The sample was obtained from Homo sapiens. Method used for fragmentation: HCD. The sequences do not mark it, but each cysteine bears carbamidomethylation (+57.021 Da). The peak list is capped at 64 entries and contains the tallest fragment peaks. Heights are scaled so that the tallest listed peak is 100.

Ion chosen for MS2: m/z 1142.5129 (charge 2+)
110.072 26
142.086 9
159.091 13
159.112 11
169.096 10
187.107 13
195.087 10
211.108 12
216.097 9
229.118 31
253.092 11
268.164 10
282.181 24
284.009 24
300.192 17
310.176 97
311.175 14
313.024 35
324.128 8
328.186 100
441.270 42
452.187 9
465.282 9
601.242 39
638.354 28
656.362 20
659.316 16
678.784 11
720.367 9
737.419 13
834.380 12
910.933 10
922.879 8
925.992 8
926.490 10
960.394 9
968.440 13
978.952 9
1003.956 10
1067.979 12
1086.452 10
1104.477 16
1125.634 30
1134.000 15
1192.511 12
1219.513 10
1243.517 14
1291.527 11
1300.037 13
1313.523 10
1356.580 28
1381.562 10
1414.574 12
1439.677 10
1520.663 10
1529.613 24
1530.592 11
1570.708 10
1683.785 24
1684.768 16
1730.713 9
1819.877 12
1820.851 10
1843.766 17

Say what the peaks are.
y5 = 601.242; y8 +DMI = 960.394; y11 +SHE = 1313.523; y12 +T = 1414.574; y13 +D = 1529.613; y16 +NTV = 1843.766; b1 +[+42.0106]-V = 142.086; b2 +S = 229.118; b3 +V = 328.186; b4 +I = 441.270; b6 +NT = 656.362; b13 = 1439.677; b14 +M = 1570.708; b15 +I = 1683.785; b16 +H = 1820.851; b16^2+ = 910.933; b17^2+ +D = 968.440; b18^2+ +A = 1003.956; b19^2+ +Q = 1067.979; b2-H2O = 211.108; b3-H2O = 310.176; b6-H2O = 638.354; b7-H2O = 737.419; a3 = 300.192; prec-NH3^2+ = 1134.000; int. SV-CO = 159.112; int. SV-H2O = 169.096; int. SV = 187.107; int. NT = 216.097; int. HD = 253.092; int. HDA = 324.128; int. HDAQ = 452.187; imm H = 110.072

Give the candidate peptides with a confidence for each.
[+42.0106]-VSVINTVDTSHEDMIHDAQM (almost certain)

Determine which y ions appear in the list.
y5, y8, y11, y12, y13 and y16.